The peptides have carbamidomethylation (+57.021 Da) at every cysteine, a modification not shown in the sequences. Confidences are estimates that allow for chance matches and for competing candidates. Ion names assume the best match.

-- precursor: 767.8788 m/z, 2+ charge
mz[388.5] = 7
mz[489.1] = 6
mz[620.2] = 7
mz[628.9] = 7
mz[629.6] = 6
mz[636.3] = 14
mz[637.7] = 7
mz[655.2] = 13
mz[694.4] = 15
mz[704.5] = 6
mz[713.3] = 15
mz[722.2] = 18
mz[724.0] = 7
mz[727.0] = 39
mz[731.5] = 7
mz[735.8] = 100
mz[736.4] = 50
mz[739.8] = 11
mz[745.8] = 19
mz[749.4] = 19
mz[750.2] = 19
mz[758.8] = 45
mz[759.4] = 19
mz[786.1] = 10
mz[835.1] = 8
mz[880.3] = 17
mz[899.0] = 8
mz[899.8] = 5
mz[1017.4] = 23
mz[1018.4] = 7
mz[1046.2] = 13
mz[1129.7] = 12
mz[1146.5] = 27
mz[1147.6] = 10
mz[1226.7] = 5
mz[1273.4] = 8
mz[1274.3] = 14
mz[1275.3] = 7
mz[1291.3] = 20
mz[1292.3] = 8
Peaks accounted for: 489.1 (y5); 636.3 (y6 +F); 749.4 (y7 +I); 880.3 (y8 +M); 1017.4 (y9 +H); 1146.5 (y10 +E); 694.4 (y12++ +LQ); 655.2 (b5); 786.1 (b6 +M); 1046.2 (b8 +IF); 1291.3 (b11 +TGS); 731.5 (y7-H2O); 628.9 (y11-H2O++); 1273.4 (b11-H2O); 1274.3 (y11 or b11-NH3); 758.8 (precursor-H2O++); 1292.3 (b11 isotope)
Putative peptide: M[+15.9949]LQEHMIFTGSPK, probability 0.99
Modifications: oxidation on M1
Elemental formula: C67H107N17O20S2
Theoretical neutral mass: 1533.7320 Da
Error: +7.2 ppm
Intensity explained: 41%
Backbone bonds with an ion: 8 of 12
Observed mass: 1533.743 Da

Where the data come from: Biological source: Trichococcus patagoniensis. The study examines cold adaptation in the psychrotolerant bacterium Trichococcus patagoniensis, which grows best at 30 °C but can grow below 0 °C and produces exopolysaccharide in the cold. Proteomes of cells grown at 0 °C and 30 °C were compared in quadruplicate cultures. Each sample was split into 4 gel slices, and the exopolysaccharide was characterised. Protein cleavage by trypsin. Run on LTQ Orbitrap, fragmented with CID. The fragment scans are low resolution (about ±0.5 m/z).